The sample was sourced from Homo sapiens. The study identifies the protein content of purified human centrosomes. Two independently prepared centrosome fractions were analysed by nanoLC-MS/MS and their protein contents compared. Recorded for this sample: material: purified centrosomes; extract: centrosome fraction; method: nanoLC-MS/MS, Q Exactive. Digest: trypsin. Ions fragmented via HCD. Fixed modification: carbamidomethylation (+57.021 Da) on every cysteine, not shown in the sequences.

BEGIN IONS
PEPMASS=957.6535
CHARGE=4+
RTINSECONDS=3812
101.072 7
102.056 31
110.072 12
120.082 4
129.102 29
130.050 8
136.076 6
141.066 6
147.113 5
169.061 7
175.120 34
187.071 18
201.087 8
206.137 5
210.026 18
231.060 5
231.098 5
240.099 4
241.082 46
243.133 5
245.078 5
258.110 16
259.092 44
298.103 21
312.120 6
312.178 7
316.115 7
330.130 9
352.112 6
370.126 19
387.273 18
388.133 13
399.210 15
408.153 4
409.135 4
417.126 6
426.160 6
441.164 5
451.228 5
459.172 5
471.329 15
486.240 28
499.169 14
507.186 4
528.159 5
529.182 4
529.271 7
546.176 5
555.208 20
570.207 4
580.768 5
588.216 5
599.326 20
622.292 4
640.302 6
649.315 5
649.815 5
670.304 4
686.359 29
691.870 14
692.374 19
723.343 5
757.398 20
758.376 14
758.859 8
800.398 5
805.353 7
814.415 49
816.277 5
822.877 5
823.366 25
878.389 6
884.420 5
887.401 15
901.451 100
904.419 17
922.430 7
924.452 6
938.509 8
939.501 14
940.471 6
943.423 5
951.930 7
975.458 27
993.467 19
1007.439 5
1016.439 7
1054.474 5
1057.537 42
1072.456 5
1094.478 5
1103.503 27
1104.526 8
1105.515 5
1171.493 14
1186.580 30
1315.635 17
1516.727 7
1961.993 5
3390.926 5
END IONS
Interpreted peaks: 175.12 (y1); 312.18 (y2); 399.21 (y3); 486.24 (y4); 599.33 (y5); 686.36 (y6); 757.40 (y7); 814.42 (y8); 901.45 (y9); 451.23 (y9^2); 1057.54 (y11); 529.27 (y11^2); 1186.58 (y12); 1315.64 (y13); 822.88 (y16^2); 887.40 (y17^2); 951.93 (y18^2); 1016.44 (y19^2); 187.07 (b2); 316.12 (b3); 823.37 (b7); 922.43 (b8); 993.47 (b9); 884.42 (y9-NH3); 649.32 (y13-H2O^2); 878.39 (y17-H2O^2); 1007.44 (y19-H2O^2); 1072.46 (y20-NH3^2); 169.06 (b2-H2O); 298.10 (b3-H2O); 426.16 (b4-H2O); 555.21 (b5-H2O); 805.35 (b7-H2O); 904.42 (b8-H2O); 975.46 (b9-H2O); 1103.50 (b10-H2O); 580.77 (b11-H2O^2); 102.06 (a1); 201.09 (EA internal); 231.06 (DD internal); 231.10 (EE-CO internal); 240.10 (EQ-H2O internal); 241.08 (EE-H2O internal); 243.13 (EI internal); 245.08 (ED internal); 258.11 (EQ internal); 259.09 (EE internal); 312.12 (EEA-H2O internal); 330.13 (EEA internal); 370.13 (EEE-H2O internal); 388.13 (EEE internal); 417.13 (GEDD internal); 459.17 (EEEA internal); 101.07 (imm. Q); 110.07 (imm. H); 649.82 (y13-H2O^2 iso1)
Candidates: {"EGEQEIHVAQGEDDEEEEEEAEEEGVSGASLSSHR picked at isotope +1": "good"}
Elemental formula: C152H232N44O72; Measured neutral mass: 3826.585 Da (M+1 peak)